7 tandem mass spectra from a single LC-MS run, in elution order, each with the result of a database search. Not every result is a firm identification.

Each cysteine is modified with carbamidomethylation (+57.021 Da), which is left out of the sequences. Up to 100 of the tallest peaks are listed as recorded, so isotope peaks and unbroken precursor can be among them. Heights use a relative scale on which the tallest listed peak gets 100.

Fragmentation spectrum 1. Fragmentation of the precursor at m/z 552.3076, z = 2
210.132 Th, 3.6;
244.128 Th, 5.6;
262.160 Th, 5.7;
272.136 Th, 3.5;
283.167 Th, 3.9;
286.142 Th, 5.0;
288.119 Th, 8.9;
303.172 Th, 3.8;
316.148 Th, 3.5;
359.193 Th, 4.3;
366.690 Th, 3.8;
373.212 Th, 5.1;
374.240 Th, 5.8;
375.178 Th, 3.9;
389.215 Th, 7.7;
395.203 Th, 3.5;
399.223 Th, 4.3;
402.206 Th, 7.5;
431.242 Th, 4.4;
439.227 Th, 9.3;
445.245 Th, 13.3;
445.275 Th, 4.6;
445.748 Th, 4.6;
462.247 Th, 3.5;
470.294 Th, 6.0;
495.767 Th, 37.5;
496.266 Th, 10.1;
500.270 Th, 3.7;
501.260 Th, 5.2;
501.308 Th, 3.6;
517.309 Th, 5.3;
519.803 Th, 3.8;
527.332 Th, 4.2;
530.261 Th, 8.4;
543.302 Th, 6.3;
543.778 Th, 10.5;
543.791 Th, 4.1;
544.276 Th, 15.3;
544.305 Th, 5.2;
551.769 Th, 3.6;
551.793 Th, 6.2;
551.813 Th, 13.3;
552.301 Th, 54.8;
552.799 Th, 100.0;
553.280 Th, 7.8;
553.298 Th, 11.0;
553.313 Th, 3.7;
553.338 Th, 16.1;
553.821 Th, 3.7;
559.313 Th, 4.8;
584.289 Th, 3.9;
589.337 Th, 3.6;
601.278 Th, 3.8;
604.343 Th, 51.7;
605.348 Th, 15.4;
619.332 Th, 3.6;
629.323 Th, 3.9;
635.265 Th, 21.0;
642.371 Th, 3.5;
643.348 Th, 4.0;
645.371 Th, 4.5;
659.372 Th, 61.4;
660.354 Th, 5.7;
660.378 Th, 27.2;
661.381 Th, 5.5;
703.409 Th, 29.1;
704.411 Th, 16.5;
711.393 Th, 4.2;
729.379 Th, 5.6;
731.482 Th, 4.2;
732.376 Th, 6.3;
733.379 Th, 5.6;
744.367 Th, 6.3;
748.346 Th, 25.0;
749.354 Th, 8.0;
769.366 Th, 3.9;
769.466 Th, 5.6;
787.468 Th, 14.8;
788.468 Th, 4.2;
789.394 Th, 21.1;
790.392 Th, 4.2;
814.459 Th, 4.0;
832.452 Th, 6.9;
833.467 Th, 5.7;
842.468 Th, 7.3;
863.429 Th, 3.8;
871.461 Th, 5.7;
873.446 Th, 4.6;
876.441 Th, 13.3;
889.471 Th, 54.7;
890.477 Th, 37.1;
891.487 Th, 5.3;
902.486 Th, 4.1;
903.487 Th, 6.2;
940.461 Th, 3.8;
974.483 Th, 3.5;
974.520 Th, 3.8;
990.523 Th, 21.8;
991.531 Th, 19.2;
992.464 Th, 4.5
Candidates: {"LTGEVSKVDR": "99%"}
Modified residues: none
Precursor mass error: +2.2 ppm
Matched peaks:
272.14: y(2)-18
286.14: internal GEV
288.12: internal TGE
316.15: internal EVS
389.22: y(3)
399.22: b(8)-17^2
445.25: y(8)^2
445.75: y(8)^2 isotope
495.77: y(9)^2
496.27: y(9)^2 isotope
500.27: b(5)
517.31: y(4)
543.30: precursor-18^2
543.79: precursor-17^2
604.34: y(5)
605.35: y(5) isotope
703.41: y(6)
704.41: y(6) isotope
814.46: b(8)
832.45: y(7)
871.46: y(8)-18
889.47: y(8)
890.48: y(8) isotope
891.49: y(8) 2nd isotope
990.52: y(9)
991.53: y(9) isotope

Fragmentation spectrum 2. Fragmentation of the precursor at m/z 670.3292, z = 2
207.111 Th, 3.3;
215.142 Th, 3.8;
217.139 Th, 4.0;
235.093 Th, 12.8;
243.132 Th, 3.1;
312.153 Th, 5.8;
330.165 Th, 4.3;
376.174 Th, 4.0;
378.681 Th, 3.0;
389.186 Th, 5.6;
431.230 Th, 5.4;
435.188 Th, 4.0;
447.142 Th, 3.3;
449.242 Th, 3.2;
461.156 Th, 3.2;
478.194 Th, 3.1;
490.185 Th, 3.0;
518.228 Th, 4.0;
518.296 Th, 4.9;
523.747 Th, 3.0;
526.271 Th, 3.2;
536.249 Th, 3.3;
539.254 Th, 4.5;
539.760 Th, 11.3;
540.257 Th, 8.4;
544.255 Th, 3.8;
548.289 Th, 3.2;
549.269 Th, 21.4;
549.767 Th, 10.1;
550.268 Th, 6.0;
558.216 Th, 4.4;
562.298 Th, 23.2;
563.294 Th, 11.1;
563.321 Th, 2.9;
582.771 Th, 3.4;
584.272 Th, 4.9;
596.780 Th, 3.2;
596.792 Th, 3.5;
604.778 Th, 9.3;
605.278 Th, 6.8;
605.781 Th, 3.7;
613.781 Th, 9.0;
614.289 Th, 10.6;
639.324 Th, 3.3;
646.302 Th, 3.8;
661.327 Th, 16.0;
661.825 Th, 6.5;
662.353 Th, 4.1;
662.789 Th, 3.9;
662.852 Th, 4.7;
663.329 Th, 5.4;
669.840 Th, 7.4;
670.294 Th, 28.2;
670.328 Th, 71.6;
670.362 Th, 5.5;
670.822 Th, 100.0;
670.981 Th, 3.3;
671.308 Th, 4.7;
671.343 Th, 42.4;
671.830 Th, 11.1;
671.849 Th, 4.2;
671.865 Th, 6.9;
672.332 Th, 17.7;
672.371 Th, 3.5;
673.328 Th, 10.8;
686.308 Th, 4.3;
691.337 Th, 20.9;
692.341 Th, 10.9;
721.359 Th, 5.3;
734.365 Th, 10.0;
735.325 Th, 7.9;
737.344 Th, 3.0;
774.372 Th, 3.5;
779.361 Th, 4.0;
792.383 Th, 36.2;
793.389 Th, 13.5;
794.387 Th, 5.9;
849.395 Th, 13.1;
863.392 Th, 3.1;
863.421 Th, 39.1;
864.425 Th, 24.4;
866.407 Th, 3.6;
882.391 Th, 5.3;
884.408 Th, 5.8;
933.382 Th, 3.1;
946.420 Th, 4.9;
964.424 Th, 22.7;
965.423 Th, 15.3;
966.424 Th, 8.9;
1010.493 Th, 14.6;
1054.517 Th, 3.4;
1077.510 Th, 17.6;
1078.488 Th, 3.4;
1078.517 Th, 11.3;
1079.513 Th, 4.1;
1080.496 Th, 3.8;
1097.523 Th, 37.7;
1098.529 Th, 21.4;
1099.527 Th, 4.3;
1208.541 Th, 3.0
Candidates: {"LESFATEGSDRK": "98%"}
Modified residues: none
Precursor mass error: +1.7 ppm
Matched peaks:
215.14: a(2)
243.13: b(2)
312.15: b(3)-18
330.17: b(3)
435.19: internal ESFA
549.27: y(10)^2
549.77: y(10)^2 isotope
550.27: y(10)^2 2nd isotope
562.30: y(5)
604.78: y(11)-18^2
605.28: y(11)-18^2 isotope
605.78: y(11)-18^2 2nd isotope
613.78: y(11)^2
661.33: precursor-18^2
661.83: precursor-18^2 isotope
670.33: precursor^2
691.34: y(6)
692.34: y(6) isotope
774.37: y(7)-18
792.38: y(7)
793.39: y(7) isotope
794.39: y(7) 2nd isotope
863.42: y(8)
864.43: y(8) isotope
1010.49: y(9)
1080.50: y(10)-17
1097.52: y(10)
1098.53: y(10) isotope
1099.53: y(10) 2nd isotope
1208.54: y(11)-18

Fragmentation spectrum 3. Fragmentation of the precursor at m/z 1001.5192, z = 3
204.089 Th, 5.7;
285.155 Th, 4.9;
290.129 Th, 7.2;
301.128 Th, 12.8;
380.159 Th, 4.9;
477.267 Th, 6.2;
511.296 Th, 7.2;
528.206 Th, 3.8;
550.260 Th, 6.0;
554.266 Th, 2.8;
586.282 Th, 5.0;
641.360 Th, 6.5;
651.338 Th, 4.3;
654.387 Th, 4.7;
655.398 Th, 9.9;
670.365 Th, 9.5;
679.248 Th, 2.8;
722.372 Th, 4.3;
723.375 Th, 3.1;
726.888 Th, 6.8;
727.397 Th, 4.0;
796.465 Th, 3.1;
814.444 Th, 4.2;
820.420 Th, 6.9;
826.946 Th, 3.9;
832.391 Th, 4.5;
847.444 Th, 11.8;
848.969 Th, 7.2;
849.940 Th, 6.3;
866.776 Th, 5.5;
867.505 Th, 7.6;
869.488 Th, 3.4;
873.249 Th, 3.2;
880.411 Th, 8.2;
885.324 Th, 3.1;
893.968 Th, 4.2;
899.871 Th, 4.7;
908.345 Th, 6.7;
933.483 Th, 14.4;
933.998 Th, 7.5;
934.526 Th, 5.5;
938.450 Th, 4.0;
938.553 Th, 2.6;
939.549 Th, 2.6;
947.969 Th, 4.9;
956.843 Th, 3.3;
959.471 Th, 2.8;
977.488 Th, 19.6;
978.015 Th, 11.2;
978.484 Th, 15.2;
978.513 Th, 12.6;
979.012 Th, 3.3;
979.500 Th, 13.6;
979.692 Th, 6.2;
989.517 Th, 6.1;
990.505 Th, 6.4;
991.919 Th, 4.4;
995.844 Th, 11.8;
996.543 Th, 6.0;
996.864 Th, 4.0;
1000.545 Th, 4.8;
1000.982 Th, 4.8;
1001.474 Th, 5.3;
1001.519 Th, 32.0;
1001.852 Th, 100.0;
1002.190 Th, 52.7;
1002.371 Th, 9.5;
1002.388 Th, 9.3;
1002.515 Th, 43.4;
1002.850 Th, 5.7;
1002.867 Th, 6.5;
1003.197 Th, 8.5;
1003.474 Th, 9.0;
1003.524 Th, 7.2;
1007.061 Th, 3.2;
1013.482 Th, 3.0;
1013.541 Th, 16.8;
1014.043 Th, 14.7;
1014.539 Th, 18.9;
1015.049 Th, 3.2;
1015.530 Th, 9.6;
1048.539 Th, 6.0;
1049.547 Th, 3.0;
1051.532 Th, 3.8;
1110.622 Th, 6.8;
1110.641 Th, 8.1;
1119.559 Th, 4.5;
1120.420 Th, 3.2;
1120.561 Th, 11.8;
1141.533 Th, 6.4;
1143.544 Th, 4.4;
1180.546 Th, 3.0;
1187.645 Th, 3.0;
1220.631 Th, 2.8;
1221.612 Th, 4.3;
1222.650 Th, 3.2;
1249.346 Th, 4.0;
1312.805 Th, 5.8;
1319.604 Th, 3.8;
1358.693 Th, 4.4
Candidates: no reliable match

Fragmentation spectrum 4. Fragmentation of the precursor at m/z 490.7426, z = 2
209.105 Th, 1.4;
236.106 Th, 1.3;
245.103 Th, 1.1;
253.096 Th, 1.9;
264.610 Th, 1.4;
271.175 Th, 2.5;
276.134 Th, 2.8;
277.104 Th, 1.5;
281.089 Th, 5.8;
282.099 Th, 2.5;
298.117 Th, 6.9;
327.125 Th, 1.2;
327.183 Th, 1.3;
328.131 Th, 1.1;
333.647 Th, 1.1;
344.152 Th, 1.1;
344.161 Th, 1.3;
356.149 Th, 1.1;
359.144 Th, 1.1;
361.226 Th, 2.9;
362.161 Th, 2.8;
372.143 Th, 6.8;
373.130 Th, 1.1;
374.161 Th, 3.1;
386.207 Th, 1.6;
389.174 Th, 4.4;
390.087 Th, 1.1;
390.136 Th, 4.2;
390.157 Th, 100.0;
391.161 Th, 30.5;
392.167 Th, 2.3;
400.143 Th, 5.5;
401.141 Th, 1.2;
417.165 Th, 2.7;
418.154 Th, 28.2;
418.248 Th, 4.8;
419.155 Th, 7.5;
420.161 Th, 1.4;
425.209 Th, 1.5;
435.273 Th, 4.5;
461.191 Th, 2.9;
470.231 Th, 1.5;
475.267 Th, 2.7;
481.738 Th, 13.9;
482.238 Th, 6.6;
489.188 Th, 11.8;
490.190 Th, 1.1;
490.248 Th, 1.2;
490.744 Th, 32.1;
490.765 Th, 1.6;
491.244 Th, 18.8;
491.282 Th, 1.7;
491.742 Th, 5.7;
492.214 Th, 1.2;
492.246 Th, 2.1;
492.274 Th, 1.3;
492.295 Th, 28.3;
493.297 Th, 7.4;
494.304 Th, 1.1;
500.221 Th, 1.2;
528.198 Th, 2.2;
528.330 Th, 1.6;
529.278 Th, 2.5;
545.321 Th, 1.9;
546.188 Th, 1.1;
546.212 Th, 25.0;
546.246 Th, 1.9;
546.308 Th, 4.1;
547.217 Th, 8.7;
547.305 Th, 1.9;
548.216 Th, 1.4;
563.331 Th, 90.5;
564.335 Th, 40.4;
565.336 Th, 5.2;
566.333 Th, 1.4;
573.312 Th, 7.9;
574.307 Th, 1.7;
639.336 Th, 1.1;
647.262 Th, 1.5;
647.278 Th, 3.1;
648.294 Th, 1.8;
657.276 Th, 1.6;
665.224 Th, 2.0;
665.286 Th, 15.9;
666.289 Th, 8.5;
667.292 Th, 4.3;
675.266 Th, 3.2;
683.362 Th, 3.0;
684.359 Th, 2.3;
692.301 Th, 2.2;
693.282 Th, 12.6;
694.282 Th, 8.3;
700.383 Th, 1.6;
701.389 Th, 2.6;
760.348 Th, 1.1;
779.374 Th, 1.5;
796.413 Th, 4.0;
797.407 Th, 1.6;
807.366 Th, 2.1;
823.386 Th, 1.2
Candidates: unassigned

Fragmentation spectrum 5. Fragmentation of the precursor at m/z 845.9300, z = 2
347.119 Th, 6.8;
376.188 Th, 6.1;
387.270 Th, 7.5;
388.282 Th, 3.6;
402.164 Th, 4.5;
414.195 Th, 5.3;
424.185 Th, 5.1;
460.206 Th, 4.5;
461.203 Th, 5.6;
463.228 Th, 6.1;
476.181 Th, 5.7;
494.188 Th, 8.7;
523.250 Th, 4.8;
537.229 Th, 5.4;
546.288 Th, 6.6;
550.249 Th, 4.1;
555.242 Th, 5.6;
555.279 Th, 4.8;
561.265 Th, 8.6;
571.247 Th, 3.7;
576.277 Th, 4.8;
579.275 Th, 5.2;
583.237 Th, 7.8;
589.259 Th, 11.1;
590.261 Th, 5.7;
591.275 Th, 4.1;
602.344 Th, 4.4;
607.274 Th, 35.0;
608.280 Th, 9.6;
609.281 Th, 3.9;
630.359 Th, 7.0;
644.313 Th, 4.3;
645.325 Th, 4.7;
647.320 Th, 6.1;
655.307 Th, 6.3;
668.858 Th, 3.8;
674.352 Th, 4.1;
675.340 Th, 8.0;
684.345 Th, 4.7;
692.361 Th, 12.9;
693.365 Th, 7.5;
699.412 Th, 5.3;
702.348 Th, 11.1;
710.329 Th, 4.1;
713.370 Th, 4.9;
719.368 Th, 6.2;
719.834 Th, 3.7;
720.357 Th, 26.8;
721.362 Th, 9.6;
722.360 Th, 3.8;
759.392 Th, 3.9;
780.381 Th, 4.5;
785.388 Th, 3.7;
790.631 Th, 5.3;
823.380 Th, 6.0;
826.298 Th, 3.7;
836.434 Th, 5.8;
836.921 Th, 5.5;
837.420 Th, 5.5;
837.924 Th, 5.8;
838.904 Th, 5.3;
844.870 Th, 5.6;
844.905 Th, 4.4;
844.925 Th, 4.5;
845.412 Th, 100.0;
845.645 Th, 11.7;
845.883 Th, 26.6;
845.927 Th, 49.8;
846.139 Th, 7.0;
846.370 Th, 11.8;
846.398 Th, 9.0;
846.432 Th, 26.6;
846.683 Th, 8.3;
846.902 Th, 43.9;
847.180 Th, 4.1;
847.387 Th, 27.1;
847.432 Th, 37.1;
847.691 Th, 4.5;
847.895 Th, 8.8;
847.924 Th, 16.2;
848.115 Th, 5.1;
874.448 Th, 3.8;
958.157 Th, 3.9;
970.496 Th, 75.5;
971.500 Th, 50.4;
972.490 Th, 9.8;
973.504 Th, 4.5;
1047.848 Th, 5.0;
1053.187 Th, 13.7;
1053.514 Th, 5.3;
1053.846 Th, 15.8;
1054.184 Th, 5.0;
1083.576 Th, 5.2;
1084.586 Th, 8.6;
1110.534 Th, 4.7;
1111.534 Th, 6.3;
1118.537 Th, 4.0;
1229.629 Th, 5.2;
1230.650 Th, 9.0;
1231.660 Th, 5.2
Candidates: none found

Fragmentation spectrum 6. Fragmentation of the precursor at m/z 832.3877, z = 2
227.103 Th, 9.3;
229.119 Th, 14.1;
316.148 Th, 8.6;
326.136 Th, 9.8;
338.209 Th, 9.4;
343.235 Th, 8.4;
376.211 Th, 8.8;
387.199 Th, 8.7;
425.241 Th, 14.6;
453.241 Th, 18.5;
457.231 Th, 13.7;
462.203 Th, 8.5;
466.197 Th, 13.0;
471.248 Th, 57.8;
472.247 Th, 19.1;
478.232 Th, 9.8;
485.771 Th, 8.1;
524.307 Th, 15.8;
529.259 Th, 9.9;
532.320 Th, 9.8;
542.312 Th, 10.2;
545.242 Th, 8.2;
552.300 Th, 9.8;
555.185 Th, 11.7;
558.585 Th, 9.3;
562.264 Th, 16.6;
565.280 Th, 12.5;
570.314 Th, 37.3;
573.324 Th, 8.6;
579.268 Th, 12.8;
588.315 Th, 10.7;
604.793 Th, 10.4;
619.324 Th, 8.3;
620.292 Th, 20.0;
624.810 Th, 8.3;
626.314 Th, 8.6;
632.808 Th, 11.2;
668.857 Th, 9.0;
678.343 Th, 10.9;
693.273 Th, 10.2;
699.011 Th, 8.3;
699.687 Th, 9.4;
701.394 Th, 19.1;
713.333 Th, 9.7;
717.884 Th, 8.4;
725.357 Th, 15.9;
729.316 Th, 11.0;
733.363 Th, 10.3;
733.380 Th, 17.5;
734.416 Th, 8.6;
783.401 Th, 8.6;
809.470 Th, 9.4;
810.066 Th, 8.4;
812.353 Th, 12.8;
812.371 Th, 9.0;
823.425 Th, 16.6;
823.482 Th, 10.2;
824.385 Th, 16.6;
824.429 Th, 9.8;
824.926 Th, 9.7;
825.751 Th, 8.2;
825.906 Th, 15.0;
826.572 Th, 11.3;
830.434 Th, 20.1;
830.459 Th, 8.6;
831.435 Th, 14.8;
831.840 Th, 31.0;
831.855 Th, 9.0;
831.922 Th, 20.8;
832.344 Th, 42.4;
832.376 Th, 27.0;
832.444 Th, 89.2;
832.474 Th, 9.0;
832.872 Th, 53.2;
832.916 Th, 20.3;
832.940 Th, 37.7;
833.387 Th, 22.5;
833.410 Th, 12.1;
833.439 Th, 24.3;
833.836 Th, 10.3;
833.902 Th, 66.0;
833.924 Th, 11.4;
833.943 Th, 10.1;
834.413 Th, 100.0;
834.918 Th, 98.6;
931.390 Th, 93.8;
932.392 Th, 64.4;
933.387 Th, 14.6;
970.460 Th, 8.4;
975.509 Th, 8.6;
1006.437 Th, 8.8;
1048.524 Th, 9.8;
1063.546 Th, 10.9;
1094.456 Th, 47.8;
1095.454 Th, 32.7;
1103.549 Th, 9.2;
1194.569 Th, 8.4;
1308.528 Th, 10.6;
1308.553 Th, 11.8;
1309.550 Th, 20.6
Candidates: {"EILDVYPDGDAWDR": "80%"}
Matched peaks:
338.21: b(3)-18
453.24: b(4)-18
466.20: y(8)^2
471.25: b(4)
529.26: y(4)-18
552.30: b(5)-18
570.31: b(5)
733.38: b(6)
830.43: b(7)
831.44: b(7) isotope
931.39: y(8)
932.39: y(8) isotope
1094.46: y(9)
1095.45: y(9) isotope
1308.55: y(11)

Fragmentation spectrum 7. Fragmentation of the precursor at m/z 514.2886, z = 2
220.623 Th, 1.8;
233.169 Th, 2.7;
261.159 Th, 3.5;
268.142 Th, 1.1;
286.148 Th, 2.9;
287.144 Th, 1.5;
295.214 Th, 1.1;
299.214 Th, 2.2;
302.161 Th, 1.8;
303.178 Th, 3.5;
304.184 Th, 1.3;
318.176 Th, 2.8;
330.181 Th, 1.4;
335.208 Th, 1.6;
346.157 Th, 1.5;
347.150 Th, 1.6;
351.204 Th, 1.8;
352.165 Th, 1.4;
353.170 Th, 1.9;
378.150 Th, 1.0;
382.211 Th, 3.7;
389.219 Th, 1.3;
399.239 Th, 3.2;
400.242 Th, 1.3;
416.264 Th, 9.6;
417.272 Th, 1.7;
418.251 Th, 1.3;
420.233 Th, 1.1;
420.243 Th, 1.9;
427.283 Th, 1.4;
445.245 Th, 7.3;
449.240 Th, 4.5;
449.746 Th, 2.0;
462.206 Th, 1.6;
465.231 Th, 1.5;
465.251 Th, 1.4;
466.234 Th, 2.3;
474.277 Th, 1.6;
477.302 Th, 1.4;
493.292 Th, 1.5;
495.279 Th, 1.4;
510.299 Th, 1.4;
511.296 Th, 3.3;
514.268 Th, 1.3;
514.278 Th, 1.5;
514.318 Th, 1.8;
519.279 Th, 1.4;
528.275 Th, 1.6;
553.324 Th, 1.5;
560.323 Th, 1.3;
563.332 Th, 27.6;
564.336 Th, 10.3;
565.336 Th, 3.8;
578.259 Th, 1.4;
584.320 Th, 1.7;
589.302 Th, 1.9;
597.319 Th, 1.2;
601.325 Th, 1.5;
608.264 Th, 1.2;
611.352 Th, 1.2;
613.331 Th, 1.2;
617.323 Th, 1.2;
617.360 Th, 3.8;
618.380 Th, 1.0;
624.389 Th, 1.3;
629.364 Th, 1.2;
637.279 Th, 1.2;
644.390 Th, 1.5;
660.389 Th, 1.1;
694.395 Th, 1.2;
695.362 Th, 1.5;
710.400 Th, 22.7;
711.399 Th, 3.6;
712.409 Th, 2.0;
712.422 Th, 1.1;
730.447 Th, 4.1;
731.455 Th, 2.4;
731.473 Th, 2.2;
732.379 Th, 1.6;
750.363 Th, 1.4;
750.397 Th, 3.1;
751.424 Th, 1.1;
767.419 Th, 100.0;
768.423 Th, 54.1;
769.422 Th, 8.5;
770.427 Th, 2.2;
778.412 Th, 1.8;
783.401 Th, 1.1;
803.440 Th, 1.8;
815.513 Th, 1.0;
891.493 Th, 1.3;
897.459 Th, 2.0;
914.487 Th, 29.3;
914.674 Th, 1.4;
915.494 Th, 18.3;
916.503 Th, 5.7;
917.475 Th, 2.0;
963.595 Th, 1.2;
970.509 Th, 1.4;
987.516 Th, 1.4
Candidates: {"LFGFFLQR": "95%"}
Modified residues: none
Precursor mass error: -2.4 ppm
Matched peaks:
233.17: a(2)
261.16: b(2)
286.15: y(2)-17
303.18: y(2)
304.18: y(2) isotope
318.18: b(3)
352.17: internal FGF
389.22: internal FLQ
399.24: y(3)-17
400.24: y(3)-17 isotope
416.26: y(3)
449.24: y(7)-17^2
449.75: y(7)-17^2 isotope
465.25: b(4)
563.33: y(4)
564.34: y(4) isotope
565.34: y(4) 2nd isotope
710.40: y(5)
711.40: y(5) isotope
712.41: y(5) 2nd isotope
750.40: y(6)-17
767.42: y(6)
768.42: y(6) isotope
769.42: y(6) 2nd isotope
770.43: y(6) 3rd isotope
897.46: y(7)-17
914.49: y(7)
915.49: y(7) isotope
916.50: y(7) 2nd isotope

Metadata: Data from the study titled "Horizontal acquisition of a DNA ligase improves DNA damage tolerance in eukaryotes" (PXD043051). Sample species: Adineta vaga. Bdelloid rotifer Adineta vaga was exposed to X-ray radiation and its soluble proteome was compared with non-irradiated animals at several times after irradiation. The aim was to find proteins induced by ionizing radiation, such as a horizontally acquired DNA ligase. Recorded for this sample: material: whole animal soluble protein extract. The digestion used trypsin. The experiment used timsTOF Pro as its mass spectrometer.